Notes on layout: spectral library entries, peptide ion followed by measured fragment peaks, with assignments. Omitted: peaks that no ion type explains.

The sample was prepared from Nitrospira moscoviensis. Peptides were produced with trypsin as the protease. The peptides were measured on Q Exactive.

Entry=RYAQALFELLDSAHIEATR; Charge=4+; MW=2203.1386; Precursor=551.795
   Ion m/z  abundance Annotation
================================
    175.12        810         y1
    276.17        220         y2
    330.17        197     y3-NH3
    347.20        278         y3
    363.70        210       y6++
    390.20        199 internal-LFE
    411.16        185 internal-DSAH
    476.25        491         y4
    500.25        255       y9++
    519.27        441         b4
    562.31        582         a5
    589.33        515         y5
    590.30       1000         b5
    675.40        393         a6
    703.39        542         b6
    726.40        251         y6
    797.43        247         y7
    884.45        330         y8
    979.50        238         b8
    999.49        382         y9
END
Confidence: secure

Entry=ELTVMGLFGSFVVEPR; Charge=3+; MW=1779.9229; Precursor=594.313
   Ion m/z  abundance Annotation
================================
    173.13        121 internal-TV-CO
    175.12        150         y1
    183.11         29 internal-TV-H2O
    189.07         79 internal-MG
    201.12         55 internal-TV
    205.10         36 internal-FG
    207.11         92 internal-SF-CO
    215.14        301         a2
    219.15         57 internal-FV-CO
    225.12        107     b2-H2O
    235.11         51 internal-SF
    243.13         74         b2
    247.14         35 internal-FV
    255.14        185     y2-NH3
    272.17       1000         y2
    274.12        109 internal-FGS-H2O
    288.14         45 internal-VMG
    292.13         56 internal-FGS
    302.15         64 internal-MGL
    326.17        182     b3-H2O
    344.18         56         b3
    383.20         45     y3-H2O
    391.19         46 internal-GSFV
    401.21        177         y3
    425.24        117     b4-H2O
    500.28        587         y4
    556.28         53     b5-H2O
    599.35        507         y5
    613.30        136     b6-H2O
    631.32         41         b6
    746.42        165         y6
    833.45        122         y7
    872.45         66     y8-H2O
    890.47        255         y8
   1019.53         78     y9-H2O
   1037.53         78         y9
END
Confidence: secure

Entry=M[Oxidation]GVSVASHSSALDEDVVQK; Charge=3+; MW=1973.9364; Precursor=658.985
   Ion m/z  abundance Annotation
================================
    141.07        278   b2-CH4SO
    147.11        534         y1
    177.07        213         a2
    205.06       1000         b2
    240.13        649   b3-CH4SO
    244.13        214 internal-GVS
    257.16        507     y2-H2O
    258.14        821     y2-NH3
    275.17        358         y2
    276.14        289         a3
    304.13        697         b3
    374.24        416         y3
    391.16        222         b4
    473.31        286         y4
   1016.51        286         y9
   1103.56        307        y10
END
Confidence: secure

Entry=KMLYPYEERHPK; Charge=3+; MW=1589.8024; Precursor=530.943
   Ion m/z  abundance Annotation
================================
    110.07        134 immonium H
    129.10       1000     y1-H2O
    130.09         99     y1-NH3
    136.08        500 immonium Y
    147.11        180         y1
    226.16        166     y2-H2O
    243.12         96     b2-NH3
    244.17        405         y2
    260.14         38         b2
    356.20         51     b3-NH3
    390.17         37 internal-PYE
    519.27         78     b4-NH3
    519.76         51   y8-NH3++
    528.27        329       y8++
    536.29         53         b4
    537.33         54         y4
    609.80         68       y9++
    666.37        111         y5
    675.31        110 internal-PYEER
    731.87         35      y11++
    795.42         91         y6
    812.37        122 internal-PYEERH
    958.48        111         y7
   1038.51         41     y8-NH3
   1055.53        365         y8
   1218.60         38         y9
END
Confidence: secure

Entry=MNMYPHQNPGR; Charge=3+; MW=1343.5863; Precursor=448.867
   Ion m/z  abundance Annotation
================================
    101.07        292 immonium Q
    104.05        612 immonium M
    110.07       1000 immonium H
    136.08        923 immonium Y
    158.09        196     y1-NH3
    175.12        722         y1
    218.09        155         a2
    232.14        183         y2
    246.09        179         b2
    329.19        220         y3
    354.68        338       y6++
    403.20        215       y7++
    443.23        154         y4
    571.29        285         y5
    805.40        359         y7
END
Confidence: secure